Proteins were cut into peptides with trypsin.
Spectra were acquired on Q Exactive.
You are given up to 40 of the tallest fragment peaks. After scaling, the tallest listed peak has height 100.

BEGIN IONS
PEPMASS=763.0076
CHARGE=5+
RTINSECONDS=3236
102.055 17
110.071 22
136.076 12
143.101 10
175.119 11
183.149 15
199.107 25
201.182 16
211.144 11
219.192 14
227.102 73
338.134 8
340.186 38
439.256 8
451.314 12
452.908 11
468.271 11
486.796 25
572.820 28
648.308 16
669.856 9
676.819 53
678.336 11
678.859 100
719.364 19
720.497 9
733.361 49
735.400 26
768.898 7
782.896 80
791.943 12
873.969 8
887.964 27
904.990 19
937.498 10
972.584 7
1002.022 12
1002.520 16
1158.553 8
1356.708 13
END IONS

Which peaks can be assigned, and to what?
175.12 is y1 | 720.50 is y3 | 972.58 is y5 | 486.80 is y5²⁺ | 572.82 is y7²⁺ | 1356.71 is y9 | 678.86 is y9²⁺ | 452.91 is y9³⁺ | 735.40 is y10²⁺ | 791.94 is y11²⁺ | 904.99 is y13²⁺ | 468.27 is b1 | 1158.55 is b7 | 648.31 is b8²⁺ | 676.82 is b9²⁺ | 733.36 is b10²⁺ | 782.90 is b11²⁺ | 887.96 is b13²⁺ | 937.50 is b14²⁺ | 1002.02 is b15²⁺ | 669.86 is y9-H2O²⁺ | 183.15 is int PI-CO | 199.11 is int EP-CO | 211.14 is int PI | 227.10 is int EP | 340.19 is int PEI | 439.26 is int PIVE | 102.06 is Imm-E | 110.07 is Imm-H | 136.08 is Imm-Y | 1002.52 is b15²⁺+i

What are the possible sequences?
[+304.2054]-YASIC[+57.0215]QMHGIVPIVEPEILPDGDHDLK[+304.2054]R
Confidence: 99%

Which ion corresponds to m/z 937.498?
The peak at m/z 937.498 is assigned to b14²⁺, which represents the first 14 residues (YASICQMHGIVPIV), charge 2+.

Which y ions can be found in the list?
y1, y3, y5, y7, y9, y10, y11 and y13.

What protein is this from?
Fructose-bisphosphate aldolase (A0A162BDB6), residues 174 to 201.